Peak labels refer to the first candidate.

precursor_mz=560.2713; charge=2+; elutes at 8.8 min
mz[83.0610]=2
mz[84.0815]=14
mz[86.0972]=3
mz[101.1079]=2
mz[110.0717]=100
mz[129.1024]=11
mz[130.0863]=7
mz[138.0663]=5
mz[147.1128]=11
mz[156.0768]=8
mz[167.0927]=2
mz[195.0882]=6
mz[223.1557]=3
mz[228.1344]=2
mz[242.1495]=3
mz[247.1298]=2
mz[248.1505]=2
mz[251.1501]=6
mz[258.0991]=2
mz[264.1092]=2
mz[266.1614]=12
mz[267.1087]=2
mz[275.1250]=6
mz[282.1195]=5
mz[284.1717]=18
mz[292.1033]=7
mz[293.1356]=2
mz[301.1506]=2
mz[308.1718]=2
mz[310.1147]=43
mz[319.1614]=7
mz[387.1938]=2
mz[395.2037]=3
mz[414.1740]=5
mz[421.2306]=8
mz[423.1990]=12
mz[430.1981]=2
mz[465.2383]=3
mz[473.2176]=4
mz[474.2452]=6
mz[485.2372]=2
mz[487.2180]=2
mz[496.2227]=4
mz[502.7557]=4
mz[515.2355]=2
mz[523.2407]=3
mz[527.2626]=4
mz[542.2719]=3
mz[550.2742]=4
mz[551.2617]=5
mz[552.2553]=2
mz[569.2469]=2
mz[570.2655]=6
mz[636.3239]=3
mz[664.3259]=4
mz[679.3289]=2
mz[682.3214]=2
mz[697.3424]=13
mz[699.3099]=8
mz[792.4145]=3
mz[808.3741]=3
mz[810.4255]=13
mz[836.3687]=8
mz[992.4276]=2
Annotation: 147.1128 [y1 +K]; 284.1717 [y2 +H]; 421.2306 [y3 +H]; 550.2742 [y4 +E]; 697.3424 [y5 +F]; 810.4255 [y6 +L]; 474.2452 [y7++ +H]; 502.7557 [y8++ +G]; 310.1147 [b3 +DGH]; 423.1990 [b4 +L]; 570.2655 [b5 +F]; 699.3099 [b6 +E]; 836.3687 [b7 +H]; 487.2180 [b8++ +H]; 129.1024 [y1-H2O]; 130.0863 [y1-NH3]; 266.1614 [y2-H2O]; 679.3289 [y5-H2O]; 792.4145 [y6-H2O]; 465.2383 [y7-H2O++]; 292.1033 [b3-H2O]; 552.2553 [b5-H2O]; 282.1195 [a3]; 395.2037 [a4]; 542.2719 [a5]; 808.3741 [a7]; 551.2617 [prec-H2O++]; 167.0927 [GH-CO internal]; 195.0882 [GH internal]; 223.1557 [HL-CO internal]; 247.1298 [HH-CO internal]; 251.1501 [HL internal]; 267.1087 [EH internal]; 275.1250 [HH internal]; 308.1718 [GHL internal]; 414.1740 [FEH internal]; 527.2626 [HLFE internal]; 84.0815 [imm(K-NH3)]; 86.0972 [imm(L/I)]; 101.1079 [imm(K)]; 110.0717 [imm(H)]
Best hit: DGHLFEHHK (99%)
Modifications: none | Chemical formula: C50H70N16O14 | Theoretical neutral mass: 1118.5257 Da | Intensity explained: 85% | Backbone bonds with an ion: 8 of 8

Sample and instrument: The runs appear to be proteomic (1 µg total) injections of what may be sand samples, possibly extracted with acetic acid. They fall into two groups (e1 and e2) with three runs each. The proteins were cleaved with trypsin. Acquired with HCD fragmentation.